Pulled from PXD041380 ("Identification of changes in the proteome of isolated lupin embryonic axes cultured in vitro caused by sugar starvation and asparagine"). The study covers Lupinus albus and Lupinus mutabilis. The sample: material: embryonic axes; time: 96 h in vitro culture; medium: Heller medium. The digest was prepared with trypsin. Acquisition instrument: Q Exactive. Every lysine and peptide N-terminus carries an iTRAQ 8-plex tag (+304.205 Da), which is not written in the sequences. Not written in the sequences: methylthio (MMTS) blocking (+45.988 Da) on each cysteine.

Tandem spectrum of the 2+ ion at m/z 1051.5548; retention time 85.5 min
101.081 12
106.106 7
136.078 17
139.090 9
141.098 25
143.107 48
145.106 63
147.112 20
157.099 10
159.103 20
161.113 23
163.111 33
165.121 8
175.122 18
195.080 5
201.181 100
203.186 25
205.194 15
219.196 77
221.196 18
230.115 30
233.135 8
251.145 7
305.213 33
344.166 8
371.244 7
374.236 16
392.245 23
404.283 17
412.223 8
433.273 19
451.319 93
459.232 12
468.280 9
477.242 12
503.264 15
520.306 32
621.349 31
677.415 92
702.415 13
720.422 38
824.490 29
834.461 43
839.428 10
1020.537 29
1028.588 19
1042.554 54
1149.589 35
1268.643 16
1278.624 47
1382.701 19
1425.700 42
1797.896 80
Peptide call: SGATVNWEEFPEK, high
PTMs: only the fixed ones
Theoretical neutral mass: 2101.0941 Da
Error: +0.4 ppm
Matched intensity: 47%
Bonds covered: 10 of 12
Neutral mass: 2101.095 Da
Order not shown by the fragments: G2-A3, P11-E12
Fragment assignments: 230.115 internal-GAT, 305.213 intact tag, 392.245 b1, 451.319 y1, 520.306 b3, 621.349 b4, 677.415 y3, 702.415 b5-18, 720.422 b5, 824.490 y4, 834.461 b6, 1020.537 b7, 1042.554 precursor-18(2+), 1149.589 b8, 1268.643 y7, 1278.624 b9, 1382.701 y8, 1425.700 b10